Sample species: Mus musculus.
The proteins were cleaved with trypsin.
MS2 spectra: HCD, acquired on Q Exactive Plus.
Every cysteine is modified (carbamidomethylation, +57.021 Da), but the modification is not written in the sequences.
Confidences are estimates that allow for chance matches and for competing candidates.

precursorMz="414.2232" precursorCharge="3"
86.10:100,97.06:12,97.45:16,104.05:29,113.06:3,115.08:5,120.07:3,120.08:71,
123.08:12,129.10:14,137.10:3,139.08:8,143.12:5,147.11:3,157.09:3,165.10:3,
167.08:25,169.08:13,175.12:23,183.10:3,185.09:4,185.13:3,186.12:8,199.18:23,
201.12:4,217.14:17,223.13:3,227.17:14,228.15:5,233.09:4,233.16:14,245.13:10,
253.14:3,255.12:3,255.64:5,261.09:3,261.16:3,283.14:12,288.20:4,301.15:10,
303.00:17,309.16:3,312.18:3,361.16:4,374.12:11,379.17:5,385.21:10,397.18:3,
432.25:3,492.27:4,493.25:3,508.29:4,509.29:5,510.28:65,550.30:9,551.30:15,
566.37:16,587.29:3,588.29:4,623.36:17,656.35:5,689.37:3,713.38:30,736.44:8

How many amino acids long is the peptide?
It contains 10 residues.

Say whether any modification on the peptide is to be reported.
Nope.

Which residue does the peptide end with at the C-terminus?
Arginine, R.

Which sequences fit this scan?
EMMLLLPTHR
How sure: 99%

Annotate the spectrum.
86.10	imm(L/I)
104.05	imm(M)
175.12	y1
199.18	int LL-CO
217.14	int ML-CO
227.17	int LL
233.09	a2
245.13	int ML
255.64	y4^2
261.09	b2
312.18	y2
374.12	b3-H2O
492.27	y4-H2O
493.25	y4-NH3
510.28	y4
623.36	y5
713.38	b6-H2O
736.44	y6

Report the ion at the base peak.
Peak at m/z 86.10, assigned imm(L/I): the immonium ion of leucine or isoleucine.